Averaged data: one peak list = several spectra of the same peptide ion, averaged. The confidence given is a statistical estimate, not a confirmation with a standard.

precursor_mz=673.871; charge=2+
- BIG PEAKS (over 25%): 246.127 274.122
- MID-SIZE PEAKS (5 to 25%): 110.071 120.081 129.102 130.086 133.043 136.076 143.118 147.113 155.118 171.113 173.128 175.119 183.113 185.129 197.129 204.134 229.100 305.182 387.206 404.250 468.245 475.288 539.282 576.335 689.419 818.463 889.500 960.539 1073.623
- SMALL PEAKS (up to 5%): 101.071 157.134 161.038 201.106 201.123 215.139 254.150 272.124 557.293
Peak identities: 129.102 -> y1-H2O, 130.086 -> y1-NH3, 133.043 -> a1, 143.118 -> AV-CO internal, 147.113 -> y1, 157.134 -> LA-CO internal, 171.113 -> AV internal, 173.128 -> VT-CO internal, 183.113 -> VT-H2O internal, 185.129 -> LA internal, 197.129 -> IT-H2O internal, 201.123 -> VT internal, 204.134 -> y2, 215.139 -> IT internal, 246.127 -> a2, 272.124 -> AAE internal, 274.122 -> b2, 305.182 -> y3, 387.206 -> b3, 404.250 -> y4, 475.288 -> y5, 576.335 -> y6, 689.419 -> y7, 818.463 -> y8, 889.500 -> y9, 960.539 -> y10, 1073.623 -> y11
Top hit: C(cam)LLAAEITAVTGK (prob. 99%)
PTMs: carbamidomethylation on C1
Molecular formula: C58H103N15O19S
Explained intensity: 79%
From protein: Phosphoglucomutase (pgm, P36938)
Protein's organism: Escherichia coli

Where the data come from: Derived from Escherichia coli. Acquired with HCD fragmentation.